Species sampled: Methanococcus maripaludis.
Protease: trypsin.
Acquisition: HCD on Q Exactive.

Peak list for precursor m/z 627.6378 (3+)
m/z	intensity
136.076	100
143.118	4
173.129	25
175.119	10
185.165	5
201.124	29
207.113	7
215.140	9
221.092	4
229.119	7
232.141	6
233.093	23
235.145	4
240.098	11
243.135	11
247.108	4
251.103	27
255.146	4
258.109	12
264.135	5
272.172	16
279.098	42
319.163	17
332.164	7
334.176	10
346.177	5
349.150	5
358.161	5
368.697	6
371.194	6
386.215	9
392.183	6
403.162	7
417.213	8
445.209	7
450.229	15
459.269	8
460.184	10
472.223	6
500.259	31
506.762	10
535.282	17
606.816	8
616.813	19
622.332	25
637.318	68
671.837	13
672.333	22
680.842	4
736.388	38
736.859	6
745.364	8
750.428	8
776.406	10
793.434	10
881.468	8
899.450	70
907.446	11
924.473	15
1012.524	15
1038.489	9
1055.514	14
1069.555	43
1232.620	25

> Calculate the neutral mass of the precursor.
From (m/z − 1.00728) × 3 we get 1879.892 Da.

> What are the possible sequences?
  YDIEQYGIYVHNNPR - 0.99

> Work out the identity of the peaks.
m/z 175.12: y1
m/z 272.17: y2
m/z 386.22: y3
m/z 500.26: y4
m/z 637.32: y5
m/z 319.16: y5++
m/z 736.39: y6
m/z 368.70: y6++
m/z 899.45: y7
m/z 450.23: y7++
m/z 1069.56: y9
m/z 535.28: y9++
m/z 1232.62: y10
m/z 616.81: y10++
m/z 680.84: y11++
m/z 745.36: y12++
m/z 279.10: b2
m/z 392.18: b3
m/z 255.15: y2-NH3
m/z 672.33: y11-NH3++
m/z 251.10: a2
m/z 201.12: internal DI-CO
m/z 215.14: internal IE-CO
m/z 221.09: internal YG
m/z 229.12: internal DI
m/z 240.10: internal EQ-H2O
m/z 243.14: internal IE
m/z 258.11: internal EQ
m/z 334.18: internal YGI
m/z 349.15: internal QYG
m/z 358.16: internal DIE
m/z 371.19: internal IEQ
m/z 136.08: Imm-Y